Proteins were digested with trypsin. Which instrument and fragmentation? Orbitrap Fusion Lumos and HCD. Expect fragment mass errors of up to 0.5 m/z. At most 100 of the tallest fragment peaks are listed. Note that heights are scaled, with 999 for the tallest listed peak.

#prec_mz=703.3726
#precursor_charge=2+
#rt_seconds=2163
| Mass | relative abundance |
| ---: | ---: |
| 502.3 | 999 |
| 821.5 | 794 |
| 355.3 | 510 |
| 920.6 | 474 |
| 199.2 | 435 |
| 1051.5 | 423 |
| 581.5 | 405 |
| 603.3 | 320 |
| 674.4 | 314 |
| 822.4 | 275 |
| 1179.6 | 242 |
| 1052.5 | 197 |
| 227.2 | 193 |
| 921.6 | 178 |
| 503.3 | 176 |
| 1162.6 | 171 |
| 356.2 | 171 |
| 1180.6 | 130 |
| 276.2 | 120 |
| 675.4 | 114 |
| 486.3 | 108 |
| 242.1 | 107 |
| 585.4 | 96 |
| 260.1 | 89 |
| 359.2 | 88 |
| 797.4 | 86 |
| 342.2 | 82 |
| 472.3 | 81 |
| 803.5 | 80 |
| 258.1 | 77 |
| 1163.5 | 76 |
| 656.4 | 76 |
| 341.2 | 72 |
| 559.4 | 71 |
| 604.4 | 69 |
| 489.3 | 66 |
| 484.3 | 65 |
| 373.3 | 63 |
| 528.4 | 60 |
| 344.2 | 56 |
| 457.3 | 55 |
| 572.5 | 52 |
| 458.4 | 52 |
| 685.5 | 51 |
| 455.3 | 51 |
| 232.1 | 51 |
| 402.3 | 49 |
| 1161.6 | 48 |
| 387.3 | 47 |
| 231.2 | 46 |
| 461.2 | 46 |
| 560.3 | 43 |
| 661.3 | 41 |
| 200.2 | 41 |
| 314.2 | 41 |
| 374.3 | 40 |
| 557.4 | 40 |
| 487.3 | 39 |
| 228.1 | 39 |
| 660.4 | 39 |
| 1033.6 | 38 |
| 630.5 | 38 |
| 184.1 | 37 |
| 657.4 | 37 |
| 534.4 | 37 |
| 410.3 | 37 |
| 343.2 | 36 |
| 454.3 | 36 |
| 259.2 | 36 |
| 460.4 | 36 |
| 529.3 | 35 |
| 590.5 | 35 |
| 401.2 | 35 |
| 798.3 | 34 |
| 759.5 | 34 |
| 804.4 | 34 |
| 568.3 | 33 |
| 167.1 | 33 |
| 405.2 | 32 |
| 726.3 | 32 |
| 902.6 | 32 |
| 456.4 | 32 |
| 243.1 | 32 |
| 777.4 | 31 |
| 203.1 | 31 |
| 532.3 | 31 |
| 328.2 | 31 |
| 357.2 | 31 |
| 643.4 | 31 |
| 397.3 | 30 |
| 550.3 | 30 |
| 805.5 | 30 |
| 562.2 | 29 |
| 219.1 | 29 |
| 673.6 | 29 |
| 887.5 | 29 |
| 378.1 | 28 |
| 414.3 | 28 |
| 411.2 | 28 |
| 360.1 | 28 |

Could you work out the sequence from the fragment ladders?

Taking the precursor at m/z 703.3726 with its charge of 2+, we get a neutral mass of 1404.731 Da.

y-ion ladder, read starting at the C-terminus, from H2O plus a proton (19.018):
y2 276.2: +257.2 = a gap (could be A + W, or E + K/Q, or R + T, in either order)
y3 405.2: +129.0 = E
y4 502.3: +97.1 = P
y5 603.3: +101.0 = T
y6 674.4: +71.1 = A
y7 821.5: +147.1 = F
y8 920.6: +99.1 = V
y9 1051.5: +130.9 = M
y10 1179.6: +128.1 = K/Q
How far from the last y ion to MH+? 226.1 = a gap (could be E + P, or L/I + L/I, in either order)

b series (read from the N-terminus; start 1.007, a proton):
b2 227.2: +226.2 = a gap (could be E + P, or L/I + L/I, in either order)
b3 355.3: +128.1 = K/Q
b4 486.3: +131.0 = M
b5 585.4: +99.1 = V
b7 803.5: +218.1 = a gap (could be A + F, or A + M(+15.99), or C + D, or M + S, in either order)

That gives {226.2}(K/Q)MVFATPE{257.2}; these steps do not settle the rest.

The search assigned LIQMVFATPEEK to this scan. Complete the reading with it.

226.2 Da is LI, whose residues add up to 226.168.
257.2 Da is EK, whose residues add up to 257.138.
Whole peptide: calculated 1404.732 Da, measured 1404.731.

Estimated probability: 0.99
Annotated peaks: 276.2 y2; 405.2 y3; 502.3 y4; 603.3 y5; 674.4 y6; 821.5 y7; 920.6 y8; 1051.5 y9; 1179.6 y10; 227.2 b2; 355.3 b3; 486.3 b4; 585.4 b5; 803.5 b7; 387.3 y3-H2O; 484.3 y4-H2O; 656.4 y6-H2O; 902.6 y8-H2O; 1033.6 y9-H2O; 1161.6 y10-H2O; 1162.6 y10-NH3; 581.5 y10-H2O(2+); 568.3 b5-NH3; 887.5 b8-NH3; 199.2 a2; 557.4 a5; 356.2 b3+i; 487.3 b4+i; 503.3 y4+i; 604.4 y5+i; 675.4 y6+i; 822.4 y7+i; 921.6 y8+i; 1052.5 y9+i; 1163.5 y10-NH3+i; 1180.6 y10+i